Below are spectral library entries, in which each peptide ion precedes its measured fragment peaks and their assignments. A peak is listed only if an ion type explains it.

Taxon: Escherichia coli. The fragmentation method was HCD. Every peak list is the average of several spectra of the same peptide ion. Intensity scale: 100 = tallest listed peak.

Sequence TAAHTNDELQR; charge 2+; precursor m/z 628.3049
(101.071 m/z, 8) (imm. Q),
(110.071 m/z, 100) (imm. H),
(112.087 m/z, 5) (imm. R-NH3),
(145.097 m/z, 32) (a2),
(158.092 m/z, 12) (y1-NH3),
(173.092 m/z, 41) (b2),
(175.119 m/z, 53) (y1),
(181.109 m/z, 17) (int(AH-CO)),
(209.104 m/z, 28) (int(AH)),
(221.103 m/z, 4) (int(HT-H2O)),
(226.119 m/z, 6) (b3-H2O),
(239.114 m/z, 12) (int(HT)),
(242.150 m/z, 7) (int(LQ)),
(244.130 m/z, 5) (b3),
(286.151 m/z, 10) (y2-NH3),
(303.178 m/z, 6) (y2),
(310.151 m/z, 4) (int(AHT)),
(353.192 m/z, 16) (a4),
(381.188 m/z, 10) (b4),
(399.236 m/z, 4) (y3-NH3),
(416.262 m/z, 13) (y3),
(460.167 m/z, 5) (int(TNDE)),
(497.739 m/z, 32) (y8-H2O²⁺),
(506.744 m/z, 21) (y8²⁺),
(533.258 m/z, 9) (y9-H2O²⁺),
(542.263 m/z, 5) (y9²⁺),
(545.305 m/z, 28) (y4),
(619.300 m/z, 6) (precursor-H2O²⁺),
(660.331 m/z, 10) (y5),
(757.347 m/z, 6) (y6-NH3),
(774.373 m/z, 35) (y6),
(840.354 m/z, 4) (b8),
(857.411 m/z, 9) (y7-H2O),
(858.403 m/z, 7) (y7-NH3),
(875.422 m/z, 89) (y7),
(994.472 m/z, 4) (y8-H2O),
(1012.480 m/z, 18) (y8),
(1083.518 m/z, 10) (y9)
Probability correct: 0.99

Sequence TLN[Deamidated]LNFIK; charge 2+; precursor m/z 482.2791
(120.079 m/z, 12) (imm. F),
(129.101 m/z, 4) (y1-H2O),
(130.085 m/z, 3) (y1-NH3),
(147.111 m/z, 6) (y1),
(187.142 m/z, 100) (a2),
(197.128 m/z, 3) (b2-H2O),
(215.137 m/z, 14) (b2),
(260.195 m/z, 4) (y2),
(261.155 m/z, 4) (y4²⁺),
(330.164 m/z, 6) (b3),
(343.158 m/z, 13) (int(N[Deamidated]LN)),
(407.263 m/z, 4) (y3),
(490.225 m/z, 14) (int(N[Deamidated]LNF)),
(521.305 m/z, 4) (y4),
(634.385 m/z, 10) (y5),
(749.411 m/z, 57) (y6),
(862.496 m/z, 6) (y7)
Probability correct: 0.99

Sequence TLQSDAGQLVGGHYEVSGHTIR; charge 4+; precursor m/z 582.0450
(175.120 m/z, 15) (y1),
(186.088 m/z, 11) (int(GQ)),
(187.145 m/z, 100) (a2),
(197.129 m/z, 12) (b2-H2O),
(203.067 m/z, 8) (int(SD)),
(215.139 m/z, 30) (b2),
(226.119 m/z, 7) (int(VSG-H2O)),
(244.130 m/z, 7) (int(VSG)),
(252.109 m/z, 10) (int(GGH)),
(257.125 m/z, 7) (int(AGQ)),
(389.252 m/z, 7) (y3),
(438.215 m/z, 8) (y12³⁺),
(599.803 m/z, 13) (y10²⁺),
(628.315 m/z, 8) (y11²⁺),
(656.823 m/z, 45) (y12²⁺),
(670.364 m/z, 23) (y6),
(706.359 m/z, 41) (y13²⁺),
(762.900 m/z, 29) (y14²⁺),
(769.433 m/z, 18) (y7),
(818.413 m/z, 11) (y15-NH3²⁺),
(855.441 m/z, 16) (y16²⁺),
(890.958 m/z, 8) (y17²⁺),
(898.474 m/z, 26) (y8),
(948.474 m/z, 7) (y18²⁺),
(1061.537 m/z, 30) (y9),
(1312.644 m/z, 13) (y12)
Probability correct: 0.99